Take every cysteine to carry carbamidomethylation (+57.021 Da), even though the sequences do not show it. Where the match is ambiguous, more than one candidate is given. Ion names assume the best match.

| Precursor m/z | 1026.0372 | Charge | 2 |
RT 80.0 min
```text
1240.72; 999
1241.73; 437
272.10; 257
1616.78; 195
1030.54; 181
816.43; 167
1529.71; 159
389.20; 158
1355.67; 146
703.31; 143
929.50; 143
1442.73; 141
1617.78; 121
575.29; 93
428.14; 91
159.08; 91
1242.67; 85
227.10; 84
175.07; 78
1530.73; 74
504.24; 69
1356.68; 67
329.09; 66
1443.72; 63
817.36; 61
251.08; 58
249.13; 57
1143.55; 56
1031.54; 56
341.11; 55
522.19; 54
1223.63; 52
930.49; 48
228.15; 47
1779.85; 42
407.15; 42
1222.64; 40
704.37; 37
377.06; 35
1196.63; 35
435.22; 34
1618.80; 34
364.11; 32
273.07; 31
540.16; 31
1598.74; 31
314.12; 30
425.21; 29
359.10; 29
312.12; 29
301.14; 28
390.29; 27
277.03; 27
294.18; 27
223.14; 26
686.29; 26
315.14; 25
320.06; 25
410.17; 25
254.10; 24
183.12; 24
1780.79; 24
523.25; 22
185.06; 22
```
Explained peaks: 159.08 (b2), 175.07 (y1), 254.10 (b3-H2O), 272.10 (b3), 389.20 (y3), 390.29 (y3 iso1), 407.15 (a4), 435.22 (b4), 522.19 (b5), 523.25 (b5 iso1), 575.29 (y5), 686.29 (y6-NH3), 703.31 (y6), 704.37 (y6 iso1), 816.43 (y7), 817.36 (y7 iso1), 929.50 (y8), 930.49 (y8 iso1), 1030.54 (y9), 1031.54 (y9 iso1), 1143.55 (y10), 1222.64 (y11-H2O), 1223.63 (y11-NH3), 1240.72 (y11), 1241.73 (y11 iso1), 1355.67 (y12), 1356.68 (y12 iso1), 1442.73 (y13), 1443.72 (y13 iso1), 1529.71 (y14 or b15-H2O), 1598.74 (y15-H2O), 1616.78 (y15), 1617.78 (y15 iso1), 1779.85 (y16), 1780.79 (y16 iso1)
Possible peptides:
1) SALYSSSDPLTLLQADTLR: 99%
Molecular formula: C89H147N23O32
Calculated monoisotopic mass: 2050.0582 Da
Precursor mass error: +0.8 ppm
Bond coverage: 15 of 18
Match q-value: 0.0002
Order taken from the database: S1-A2, A15-D16, T17-L18

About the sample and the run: Digestion protease: trypsin. Fragmentation method: HCD. MS2 resolution: low (0.5 m/z tolerance).